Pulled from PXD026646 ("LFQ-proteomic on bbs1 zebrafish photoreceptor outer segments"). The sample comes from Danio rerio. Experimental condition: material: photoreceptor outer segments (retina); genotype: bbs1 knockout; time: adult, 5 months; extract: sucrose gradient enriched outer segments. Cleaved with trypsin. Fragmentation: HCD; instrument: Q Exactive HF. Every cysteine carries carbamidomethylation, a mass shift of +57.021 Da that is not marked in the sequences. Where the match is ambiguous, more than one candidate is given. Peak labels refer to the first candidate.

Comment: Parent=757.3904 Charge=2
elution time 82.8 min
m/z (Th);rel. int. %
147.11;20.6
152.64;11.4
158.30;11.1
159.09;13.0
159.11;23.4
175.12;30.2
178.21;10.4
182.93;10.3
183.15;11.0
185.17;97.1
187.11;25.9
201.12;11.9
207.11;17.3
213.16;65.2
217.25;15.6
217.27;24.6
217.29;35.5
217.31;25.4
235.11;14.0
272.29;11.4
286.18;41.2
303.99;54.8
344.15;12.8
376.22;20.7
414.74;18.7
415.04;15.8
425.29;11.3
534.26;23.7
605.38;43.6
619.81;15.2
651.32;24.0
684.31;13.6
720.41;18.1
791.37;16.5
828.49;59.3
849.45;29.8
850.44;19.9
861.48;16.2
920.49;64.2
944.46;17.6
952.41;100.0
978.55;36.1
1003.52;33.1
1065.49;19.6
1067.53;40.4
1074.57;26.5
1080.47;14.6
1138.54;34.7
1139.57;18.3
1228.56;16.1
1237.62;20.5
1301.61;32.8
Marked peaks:
175.12: y_1
605.38: y_5
720.41: y_6
849.45: y_7
920.49: y_8
1067.53: y_9
534.26: y_9++
1138.54: y_10
1301.61: y_11
651.32: y_11++
213.16: b_2
376.22: b_3
1003.52: y_9-CH4SO
1237.62: y_11-CH4SO
185.17: a_2
Proposed peptide: VIYAM(+15.99)AEDGLLFR 99%
Precursor mass error: +1.1 ppm
Cleavages seen: 8 of 12
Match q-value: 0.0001
Measured neutral mass: 1512.766 Da